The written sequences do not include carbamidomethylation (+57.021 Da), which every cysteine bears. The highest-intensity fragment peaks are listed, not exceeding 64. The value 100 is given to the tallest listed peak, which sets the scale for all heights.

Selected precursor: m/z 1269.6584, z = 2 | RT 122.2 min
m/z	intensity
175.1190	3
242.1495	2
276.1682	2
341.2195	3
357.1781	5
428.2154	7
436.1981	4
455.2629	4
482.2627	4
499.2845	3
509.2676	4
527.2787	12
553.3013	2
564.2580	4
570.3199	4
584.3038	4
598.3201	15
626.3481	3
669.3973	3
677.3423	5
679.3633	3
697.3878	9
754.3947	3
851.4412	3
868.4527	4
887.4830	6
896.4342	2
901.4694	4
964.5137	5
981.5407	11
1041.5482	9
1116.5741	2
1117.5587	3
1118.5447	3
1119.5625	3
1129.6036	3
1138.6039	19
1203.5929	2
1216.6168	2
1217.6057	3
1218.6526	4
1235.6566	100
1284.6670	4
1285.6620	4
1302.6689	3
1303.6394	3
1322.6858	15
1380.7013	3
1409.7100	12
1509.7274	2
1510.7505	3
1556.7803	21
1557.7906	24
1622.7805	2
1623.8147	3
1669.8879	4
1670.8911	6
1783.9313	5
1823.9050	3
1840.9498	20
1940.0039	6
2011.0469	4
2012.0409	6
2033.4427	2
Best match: GLADAVAVGNIFSSPPPGPILQCTR picked at isotope +1
Confidence in the match: 0.90
Modified residues: only the fixed ones; Elemental formula: C112H181N31O34S; Monoisotopic mass: 2536.3108 Da; Matched intensity: 84%; Neutral mass: 2537.302 Da (M+1 peak); Residues whose order the peaks leave open: G1-A3, P17-G18, P19-I20
Annotated peaks: 175.1190 = y1; 276.1682 = y2; 436.1981 = y3; 564.2580 = y4; 677.3423 = y5; 887.4830 = y7; 1041.5482 = y9; 1138.6039 = y10; 1235.6566 = y11; 1322.6858 = y12; 1409.7100 = y13; 1556.7803 = y14; 1669.8879 = y15; 1783.9313 = y16; 1840.9498 = y17; 1940.0039 = y18; 2011.0469 = y19; 242.1495 = b3; 357.1781 = b4; 428.2154 = b5; 527.2787 = b6; 598.3201 = b7; 697.3878 = b8; 754.3947 = b9; 868.4527 = b10; 981.5407 = b11; 1302.6689 = b14; 1218.6526 = y11-NH3; 1823.9050 = y17-NH3; 509.2676 = b6-H2O; 851.4412 = b10-NH3; 964.5137 = b11-NH3; 1284.6670 = b14-H2O; 1285.6620 = b14-NH3; 499.2845 = a6; 669.3973 = a8; 341.2195 = int(AVAV); 1557.7906 = y14+i; 1670.8911 = y15+i; 2012.0409 = y19+i

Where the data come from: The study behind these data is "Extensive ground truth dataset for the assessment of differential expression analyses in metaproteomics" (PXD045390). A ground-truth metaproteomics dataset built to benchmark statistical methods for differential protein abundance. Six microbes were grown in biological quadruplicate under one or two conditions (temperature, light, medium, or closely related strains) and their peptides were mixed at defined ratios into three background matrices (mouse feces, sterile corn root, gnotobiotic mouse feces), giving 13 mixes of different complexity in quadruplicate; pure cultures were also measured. Digestion enzyme: trypsin. Mass spectrometer Orbitrap Exploris 480, fragmentation HCD.